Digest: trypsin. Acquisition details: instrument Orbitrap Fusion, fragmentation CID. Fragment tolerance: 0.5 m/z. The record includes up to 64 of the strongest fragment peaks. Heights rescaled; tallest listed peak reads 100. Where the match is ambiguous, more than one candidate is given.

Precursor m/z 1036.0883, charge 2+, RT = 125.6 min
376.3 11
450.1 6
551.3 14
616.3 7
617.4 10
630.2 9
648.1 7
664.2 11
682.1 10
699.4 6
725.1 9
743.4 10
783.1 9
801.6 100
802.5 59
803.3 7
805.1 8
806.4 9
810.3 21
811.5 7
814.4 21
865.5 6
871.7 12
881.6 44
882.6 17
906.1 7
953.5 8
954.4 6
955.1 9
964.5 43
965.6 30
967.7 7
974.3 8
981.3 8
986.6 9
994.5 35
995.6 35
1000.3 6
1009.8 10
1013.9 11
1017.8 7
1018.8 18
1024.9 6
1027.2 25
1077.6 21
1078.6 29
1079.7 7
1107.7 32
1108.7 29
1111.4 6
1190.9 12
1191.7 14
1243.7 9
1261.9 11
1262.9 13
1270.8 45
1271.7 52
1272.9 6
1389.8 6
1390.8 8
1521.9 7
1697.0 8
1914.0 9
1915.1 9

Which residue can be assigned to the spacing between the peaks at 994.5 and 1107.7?
The gap comes to 113.2. The residue that fits is leucine or isoleucine (L/I), residue mass 113.1.

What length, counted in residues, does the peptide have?
The peptide is 15 residues long.

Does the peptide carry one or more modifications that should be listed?
Yes, a TMT 6/10/11-plex tag on the N-terminus and a TMT 6/10/11-plex tag on K15.

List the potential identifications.
(+229.16)-GYTMQAILYPSGAIK(+229.16) (prob. 99%)

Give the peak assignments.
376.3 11 y1
450.1 6 b2
551.3 14 b3
616.3 7 ?
617.4 10 y4
630.2 9 ?
648.1 7 ?
664.2 11 b4-H2O
682.1 10 b4
699.4 6 ?
725.1 9 ?
743.4 10 ?
783.1 9 ?
801.6 100 y6
802.5 59 y6+i
803.3 7 ?
805.1 8 ?
806.4 9 ?
810.3 21 b5
811.5 7 ?
814.4 21 ?
865.5 6 ?
871.7 12 ?
881.6 44 b6
882.6 17 b6+i
906.1 7 ?
953.5 8 ?
954.4 6 ?
955.1 9 ?
964.5 43 y7
965.6 30 y7+i
967.7 7 ?
974.3 8 ?
981.3 8 ?
986.6 9 ?
994.5 35 b7
995.6 35 ?
1000.3 6 ?
1009.8 10 ?
1013.9 11 ?
1017.8 7 ?
1018.8 18 ?
1024.9 6 ?
1027.2 25 prec-H2O^2
1077.6 21 y8
1078.6 29 ?
1079.7 7 ?
1107.7 32 b8
1108.7 29 ?
1111.4 6 ?
1190.9 12 y9
1191.7 14 ?
1243.7 9 y10-H2O
1261.9 11 y10
1262.9 13 ?
1270.8 45 b9
1271.7 52 ?
1272.9 6 ?
1389.8 6 y11
1390.8 8 ?
1521.9 7 ?
1697.0 8 ?
1914.0 9 ?
1915.1 9 ?

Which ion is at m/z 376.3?
m/z 376.3 corresponds to y1, i.e. the last residue (K), charge 1+.

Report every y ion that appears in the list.
y1, y4, y6, y7, y8, y9, y10 and y11.

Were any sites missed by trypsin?
No.

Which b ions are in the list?
b2, b3, b4, b5, b6, b7, b8 and b9.